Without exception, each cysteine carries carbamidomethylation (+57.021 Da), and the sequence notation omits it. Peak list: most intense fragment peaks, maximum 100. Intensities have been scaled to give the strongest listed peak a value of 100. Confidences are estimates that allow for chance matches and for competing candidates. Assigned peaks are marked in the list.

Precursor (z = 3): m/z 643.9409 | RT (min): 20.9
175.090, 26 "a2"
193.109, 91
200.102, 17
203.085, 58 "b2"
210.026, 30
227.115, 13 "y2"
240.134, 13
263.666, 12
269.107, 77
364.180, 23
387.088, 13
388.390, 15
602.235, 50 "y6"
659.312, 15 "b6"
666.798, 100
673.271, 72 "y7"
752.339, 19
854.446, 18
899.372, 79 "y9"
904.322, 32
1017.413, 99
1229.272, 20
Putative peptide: AMAQEKDEQPEAGGCTHA
Posterior probability: 90%
Mods: only the fixed ones
Formula: C76H120N24O31S2
Theoretical neutral mass: 1928.7993 Da
Explained intensity: 35%
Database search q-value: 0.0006
Protein match: Fibrinogen beta chain (LOC106578170, A0A1S3NAJ7)
Location: 77-94
Neutral mass: 1928.801 Da
Termini: one end was not made by the enzyme
Order taken from the database: A1-M2, A3-K6, D7-Q9, P10-E11, G13-T16, H17-A18

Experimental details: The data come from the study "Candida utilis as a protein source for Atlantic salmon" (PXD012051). The biological material was derived from Salmo salar. Sample conditions: material: blood plasma. Protease used: trypsin. The experiment used Q Exactive as its mass spectrometer.